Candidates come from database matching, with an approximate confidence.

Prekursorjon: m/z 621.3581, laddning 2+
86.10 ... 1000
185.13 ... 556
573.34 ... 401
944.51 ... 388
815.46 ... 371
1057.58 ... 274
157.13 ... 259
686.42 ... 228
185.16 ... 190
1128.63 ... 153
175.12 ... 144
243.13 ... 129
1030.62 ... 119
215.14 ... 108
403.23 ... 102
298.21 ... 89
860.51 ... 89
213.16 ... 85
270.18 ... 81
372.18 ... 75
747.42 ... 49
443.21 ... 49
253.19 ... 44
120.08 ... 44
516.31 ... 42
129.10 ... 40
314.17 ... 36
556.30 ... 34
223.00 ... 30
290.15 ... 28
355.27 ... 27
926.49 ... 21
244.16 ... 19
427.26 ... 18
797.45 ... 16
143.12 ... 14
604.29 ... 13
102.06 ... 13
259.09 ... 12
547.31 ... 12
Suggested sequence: IALEELGIIDR
Confidence: very high, 99%
Also possible: none found
Mods: none
Molecular formula: C55H96N14O18
Calculated monoisotopic mass: 1240.7027 Da
Error: -0.8 ppm
Intensity explained: 84%
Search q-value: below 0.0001
Source protein: DNA repair and recombination protein RadA (radA3, A0A060HNS0)
Location: 94-104
Order taken from the database: none
Peaks accounted for:
immonium L/I 86.10
b2 185.13
y5 573.34
y8 944.51
y7 815.46
y9 1057.58
a2 157.13
y6 686.42
y10 1128.63
y1 175.12
internal LE 243.13
internal LE-CO 215.14
y3 403.23
b3 298.21
internal LEE 372.18
internal ALEE 443.21
y4 516.31
internal ALE 314.17
b5 556.30
y2 290.15
y8-H2O 926.49
b4 427.26
y7-H2O 797.45
immonium E 102.06
internal EE 259.09

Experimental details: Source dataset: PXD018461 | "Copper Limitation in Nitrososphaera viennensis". The sample was obtained from Nitrososphaera viennensis EN76. Experimental condition: strain: EN76; material: cells; treatment: copper limitation (TETA chelator); time: 13 days; extract: TRIzol protein extract. enzyme=trypsin. The peptides were measured on Q Exactive Plus. Fragment m/z values are singly charged equivalents where a charge could be assigned, and as recorded otherwise.